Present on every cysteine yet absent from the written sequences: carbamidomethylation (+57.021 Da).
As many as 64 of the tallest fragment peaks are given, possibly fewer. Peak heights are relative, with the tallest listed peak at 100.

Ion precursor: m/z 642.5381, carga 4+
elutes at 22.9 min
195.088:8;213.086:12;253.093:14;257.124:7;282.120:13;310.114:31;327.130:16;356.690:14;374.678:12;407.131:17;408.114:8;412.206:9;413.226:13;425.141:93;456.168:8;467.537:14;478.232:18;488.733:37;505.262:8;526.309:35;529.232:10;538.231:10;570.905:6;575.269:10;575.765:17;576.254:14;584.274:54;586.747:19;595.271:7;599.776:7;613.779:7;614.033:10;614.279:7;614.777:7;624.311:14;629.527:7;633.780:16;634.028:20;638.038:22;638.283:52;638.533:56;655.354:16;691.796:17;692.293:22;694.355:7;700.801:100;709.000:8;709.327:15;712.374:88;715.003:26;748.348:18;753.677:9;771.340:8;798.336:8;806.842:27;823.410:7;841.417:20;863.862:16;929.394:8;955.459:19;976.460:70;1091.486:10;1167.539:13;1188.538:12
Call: N(deam)GHDPGRGHQDLDPDNEGELRHT 99%
Modified residues: deamidation on N1
Calculated monoisotopic mass: 2566.1181 Da
Precursor error: +2.0 ppm
Share of listed intensity explained: 75%
Order taken from the database: G2-H3, P5-H9, L12-D13, P14-D15, H22-T23
Fragment ions:
GH internal 195.088
DP internal 213.086
HD internal 253.093
y2 257.124
a3 282.120
b3 310.114
PDN internal 327.130
y6^2 356.690
b4-H2O 407.131
b4-NH3 408.114
y7-H2O^2 412.206
y3 413.226
b4 425.141
b13^3 467.537
y8^2 478.232
PGRGH internal 505.262
y4 526.309
b10^2 529.232
b15^3 538.231
y10-H2O^2 575.269
y10-NH3^2 575.765
y10^2 584.274
b11^2 586.747
y22^4 613.779
y22^4 13C 614.033
y22^4 13C2 614.279
precursor-H2O^4 638.038
precursor-NH3^4 638.283
precursor-NH3^4 13C 638.533
y5 655.354
b13-H2O^2 691.796
b13-NH3^2 692.293
b13^2 700.801
y6 712.374
y19^3 715.003
b15^2 806.842
y7-H2O 823.410
y7 841.417
b16^2 863.862
b9 929.394
y8 955.459
y10 1167.539

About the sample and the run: organism=Homo sapiens. Fragmented by HCD.